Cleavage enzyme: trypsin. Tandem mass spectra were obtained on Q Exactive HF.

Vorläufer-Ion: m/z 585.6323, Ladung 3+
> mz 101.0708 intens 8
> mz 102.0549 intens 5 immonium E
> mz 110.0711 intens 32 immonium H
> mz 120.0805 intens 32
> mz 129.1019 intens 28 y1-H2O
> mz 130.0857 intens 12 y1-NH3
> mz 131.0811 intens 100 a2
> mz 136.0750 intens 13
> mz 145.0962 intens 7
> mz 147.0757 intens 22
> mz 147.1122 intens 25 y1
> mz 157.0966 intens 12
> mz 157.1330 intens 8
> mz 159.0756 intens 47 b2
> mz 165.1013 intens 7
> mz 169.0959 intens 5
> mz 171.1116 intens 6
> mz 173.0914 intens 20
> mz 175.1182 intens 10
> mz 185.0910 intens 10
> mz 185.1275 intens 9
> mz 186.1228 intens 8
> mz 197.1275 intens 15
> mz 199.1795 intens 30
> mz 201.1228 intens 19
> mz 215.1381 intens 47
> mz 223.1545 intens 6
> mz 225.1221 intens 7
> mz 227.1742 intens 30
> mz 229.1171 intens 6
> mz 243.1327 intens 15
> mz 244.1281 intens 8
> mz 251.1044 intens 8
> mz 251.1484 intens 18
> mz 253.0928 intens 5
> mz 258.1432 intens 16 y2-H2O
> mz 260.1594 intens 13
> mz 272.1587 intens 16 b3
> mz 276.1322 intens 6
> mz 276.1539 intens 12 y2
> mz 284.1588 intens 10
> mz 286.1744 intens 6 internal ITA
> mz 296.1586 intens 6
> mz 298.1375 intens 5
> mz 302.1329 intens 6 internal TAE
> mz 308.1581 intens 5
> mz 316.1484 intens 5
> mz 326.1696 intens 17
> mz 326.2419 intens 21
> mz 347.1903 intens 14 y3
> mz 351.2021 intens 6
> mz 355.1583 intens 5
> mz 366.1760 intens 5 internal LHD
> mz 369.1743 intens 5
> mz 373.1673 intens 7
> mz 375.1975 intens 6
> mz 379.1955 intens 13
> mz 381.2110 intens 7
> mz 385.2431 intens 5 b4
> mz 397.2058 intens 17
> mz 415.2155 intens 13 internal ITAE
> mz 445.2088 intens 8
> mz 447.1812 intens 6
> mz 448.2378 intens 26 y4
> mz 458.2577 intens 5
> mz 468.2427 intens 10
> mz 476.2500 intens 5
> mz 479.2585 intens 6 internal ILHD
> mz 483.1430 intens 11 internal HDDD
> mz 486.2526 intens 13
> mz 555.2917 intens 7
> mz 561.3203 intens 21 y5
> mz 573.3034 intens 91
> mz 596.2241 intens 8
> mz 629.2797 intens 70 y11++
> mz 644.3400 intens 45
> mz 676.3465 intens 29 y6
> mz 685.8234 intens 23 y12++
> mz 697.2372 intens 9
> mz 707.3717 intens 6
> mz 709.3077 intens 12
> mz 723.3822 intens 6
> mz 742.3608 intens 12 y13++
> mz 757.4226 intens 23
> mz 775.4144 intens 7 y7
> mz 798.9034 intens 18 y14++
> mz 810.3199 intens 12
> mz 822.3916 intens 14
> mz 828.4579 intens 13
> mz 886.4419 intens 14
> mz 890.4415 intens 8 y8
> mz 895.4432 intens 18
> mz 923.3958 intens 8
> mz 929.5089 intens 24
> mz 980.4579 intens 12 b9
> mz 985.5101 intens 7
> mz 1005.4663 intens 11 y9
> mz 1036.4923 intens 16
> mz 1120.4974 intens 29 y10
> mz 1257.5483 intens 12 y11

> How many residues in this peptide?
16 amino acid residues.

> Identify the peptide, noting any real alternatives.
SALILHDDDVDITAEK (very strong, 99%)

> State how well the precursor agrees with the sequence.
theoretical_mz=585.6317; error=+0.9 ppm.

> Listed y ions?
y1, y2, y3, y4, y5, y6, y7, y8, y9, y10, y11, y12, y13 and y14.

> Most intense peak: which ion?
The peak at m/z 131.0811 comes from a2, that is, the first 2 residues (SA), charge 1+, minus CO.

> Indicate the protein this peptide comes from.
Large ribosomal subunit protein P1 (LOC116286508, A0A6P8H8Z8, Actinia tenebrosa), residues 12 to 27.